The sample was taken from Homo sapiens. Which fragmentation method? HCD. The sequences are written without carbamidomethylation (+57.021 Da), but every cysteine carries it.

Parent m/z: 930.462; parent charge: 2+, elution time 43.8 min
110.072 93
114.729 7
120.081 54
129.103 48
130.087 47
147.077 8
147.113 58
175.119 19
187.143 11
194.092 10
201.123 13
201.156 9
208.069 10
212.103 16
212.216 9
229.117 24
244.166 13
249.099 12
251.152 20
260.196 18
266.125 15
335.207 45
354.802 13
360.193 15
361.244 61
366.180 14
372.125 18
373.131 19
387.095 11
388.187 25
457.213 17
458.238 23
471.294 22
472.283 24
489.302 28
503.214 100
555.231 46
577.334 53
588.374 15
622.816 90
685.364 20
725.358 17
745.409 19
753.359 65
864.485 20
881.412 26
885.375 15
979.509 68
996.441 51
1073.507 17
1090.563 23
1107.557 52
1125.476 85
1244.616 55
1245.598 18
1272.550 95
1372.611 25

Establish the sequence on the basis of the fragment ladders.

The precursor ion (m/z 930.462, charge 2+) has a neutral mass of 1858.909 Da.

y ladder, starting at 19.018 for water plus a proton, read from the C-terminus:
y1 147.113: +128.095 = K
y2 260.196: +113.083 = L/I
y3 361.244: +101.048 = T
y4 489.302: +128.058 = Q
y5 588.374: +99.072 = V
y7 864.485: +276.111 = possibly E + F
y8 979.509: +115.024 = D
y9 1107.557: +128.048 = Q
y10 1244.616: +137.059 = H
Subtract the last y ion from the whole peptide (MH+): 615.30 = an unassigned stretch

In the b series, reading runs from the N-terminus and begins at a proton (1.007):
b(n) 388.187: +387.180 = an unassigned stretch
b(n) 503.214: +115.027 = D
b(n) 753.359: +250.145 = possibly H + L/I
b(n) 881.412: +128.053 = Q
b(n) 996.441: +115.029 = D
b(n) 1125.476: +129.035 = E
b(n) 1272.550: +147.074 = F

Across the two ladders, b 503.214 to the complement of y 1244.616: 113.09 = L/I

Result: [387.180 Da]DLHQDEFVQTLK, incomplete where a mass is shown. Mass does not tell L from I, so L stands for either.

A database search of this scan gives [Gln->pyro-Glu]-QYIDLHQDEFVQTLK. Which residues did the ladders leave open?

- [Gln->pyro-Glu]-QYI: calculated 387.179, observed 387.180
Whole peptide: calculated 1858.910 Da, measured 1858.909.

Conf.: almost certain
Fragment matches:
147.11,y1
260.20,y2
361.24,y3
489.30,y4
588.37,y5
864.49,y7
979.51,y8
1107.56,y9
1244.62,y10
622.82,y10^2
388.19,b3
503.21,b4
753.36,b6
881.41,b7
996.44,b8
1125.48,b9
1272.55,b10
129.10,y1-H2O
130.09,y1-NH3
471.29,y4-H2O
360.19,a3
725.36,a6
201.12,internal-ID-CO
229.12,internal-ID
251.15,internal-LH
266.13,internal-HQ
110.07,immonium H
120.08,immonium F